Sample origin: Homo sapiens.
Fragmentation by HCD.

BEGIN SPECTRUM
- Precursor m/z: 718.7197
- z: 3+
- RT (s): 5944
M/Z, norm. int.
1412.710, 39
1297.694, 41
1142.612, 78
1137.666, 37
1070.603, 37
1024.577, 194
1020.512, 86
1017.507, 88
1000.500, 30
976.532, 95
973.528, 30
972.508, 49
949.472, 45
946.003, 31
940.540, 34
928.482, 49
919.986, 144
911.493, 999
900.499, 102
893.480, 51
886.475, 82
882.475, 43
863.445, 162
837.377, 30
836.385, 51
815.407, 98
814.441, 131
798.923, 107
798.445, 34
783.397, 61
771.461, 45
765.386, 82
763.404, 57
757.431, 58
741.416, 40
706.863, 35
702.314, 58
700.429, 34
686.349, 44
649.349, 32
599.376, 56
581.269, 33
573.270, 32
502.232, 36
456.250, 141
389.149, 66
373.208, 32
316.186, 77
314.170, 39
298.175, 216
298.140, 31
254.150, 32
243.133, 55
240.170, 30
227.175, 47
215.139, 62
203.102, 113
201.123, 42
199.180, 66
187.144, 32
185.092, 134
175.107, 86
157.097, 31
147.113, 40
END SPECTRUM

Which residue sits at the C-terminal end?
K, that is, lysine.

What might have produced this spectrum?
TTLLEALDC[+57.0215]ILPPTRPTDK (confidence 99%)

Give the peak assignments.
147.113 y1+, 814.441 y7+, 911.493 y8+, 456.250 y8++, 1024.577 y9+, 1137.666 y10+, 1297.694 y11+, 649.349 y11++, 1412.710 y12+, 706.863 y12++, 763.404 y13++, 798.923 y14++, 863.445 y15++, 919.986 y16++, 976.532 y17++, 203.102 b2+, 316.186 b3+, 893.480 y8-H2O+, 185.092 b2-H2O+, 298.175 b3-H2O+, 175.107 a2+, 187.144 internal TL-CO, 199.180 internal LL-CO, 215.139 internal TL, 227.175 internal LL, 243.133 internal LE, 314.170 internal LEA, 389.149 internal LDC[+57.0215], 502.232 internal LDC[+57.0215]I

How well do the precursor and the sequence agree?
Computed m/z 718.7207, giving -1.4 ppm error.

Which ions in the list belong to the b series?
b2 and b3.

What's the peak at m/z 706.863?
The ion at m/z 706.863 is y12++, corresponding to the last 12 residues (DCILPPTRPTDK), charge 2+.